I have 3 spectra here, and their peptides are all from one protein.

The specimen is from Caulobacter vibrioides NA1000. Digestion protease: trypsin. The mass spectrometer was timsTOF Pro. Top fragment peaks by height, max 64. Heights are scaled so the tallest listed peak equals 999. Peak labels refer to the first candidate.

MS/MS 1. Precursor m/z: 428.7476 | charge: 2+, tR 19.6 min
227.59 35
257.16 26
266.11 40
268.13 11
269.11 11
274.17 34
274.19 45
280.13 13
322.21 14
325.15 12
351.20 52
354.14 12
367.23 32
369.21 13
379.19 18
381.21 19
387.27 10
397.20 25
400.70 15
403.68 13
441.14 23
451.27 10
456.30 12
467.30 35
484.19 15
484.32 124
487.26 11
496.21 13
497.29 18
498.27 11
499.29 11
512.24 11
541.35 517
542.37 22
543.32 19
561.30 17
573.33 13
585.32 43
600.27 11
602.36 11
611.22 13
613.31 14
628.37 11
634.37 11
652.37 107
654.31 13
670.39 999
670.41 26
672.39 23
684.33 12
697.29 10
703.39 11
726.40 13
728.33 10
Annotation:
257.16: y2-NH3
274.19: y2
367.23: internal GPIV
387.27: y3
467.30: y4-NH3
484.32: y4
541.35: y5
670.39: y6
Top hit: SVEGPIVR (99%)

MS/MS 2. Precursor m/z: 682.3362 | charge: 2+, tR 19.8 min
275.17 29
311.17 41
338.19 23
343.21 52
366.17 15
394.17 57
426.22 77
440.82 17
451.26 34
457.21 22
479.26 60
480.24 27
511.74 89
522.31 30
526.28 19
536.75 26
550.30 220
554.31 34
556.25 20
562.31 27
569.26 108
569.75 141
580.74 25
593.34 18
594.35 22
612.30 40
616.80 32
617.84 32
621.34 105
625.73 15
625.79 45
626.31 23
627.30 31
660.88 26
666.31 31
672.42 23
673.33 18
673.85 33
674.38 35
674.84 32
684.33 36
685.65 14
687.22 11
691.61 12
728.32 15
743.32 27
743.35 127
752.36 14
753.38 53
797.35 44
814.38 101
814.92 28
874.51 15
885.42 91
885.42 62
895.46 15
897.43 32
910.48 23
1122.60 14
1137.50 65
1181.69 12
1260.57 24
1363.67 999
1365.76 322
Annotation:
311.17: b6++
426.22: y4
479.26: b4
511.74: y9++
522.31: a5
550.30: b5
569.26: y10++
612.30: y5
616.80: y11-H2O++
621.34: b6
625.79: y11++
673.33: p-H2O++
743.35: y6
752.36: b7
797.35: y7-NH3
814.38: y7
885.42: y8
1137.50: y10
1363.67: p
Top hit: IIDHAAMWHGGR (99%)

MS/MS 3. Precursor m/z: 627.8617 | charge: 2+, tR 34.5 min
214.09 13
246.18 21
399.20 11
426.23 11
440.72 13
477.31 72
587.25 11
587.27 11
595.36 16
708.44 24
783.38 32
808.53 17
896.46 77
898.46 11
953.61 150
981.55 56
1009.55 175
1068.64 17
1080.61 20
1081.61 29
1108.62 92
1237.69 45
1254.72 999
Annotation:
246.18: y2
477.31: y8++
587.25: b4
783.38: b6
896.46: b7
953.61: y8
981.55: a8
1009.55: b8
1068.64: y9
1080.61: a9
1108.62: b9
1254.72: p
Top hit: WDERPVLLVK (99%)

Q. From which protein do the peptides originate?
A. 3-methylmercaptopropionyl-CoA ligase (CCNA_00970, A0A0H3C895).

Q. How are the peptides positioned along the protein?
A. IIDHAAMWHGGR (15-26), SVEGPIVR (32-39), WDERPVLLVK (481-490).

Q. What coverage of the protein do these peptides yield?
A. Out of 1006 residues, 30; that is 3%.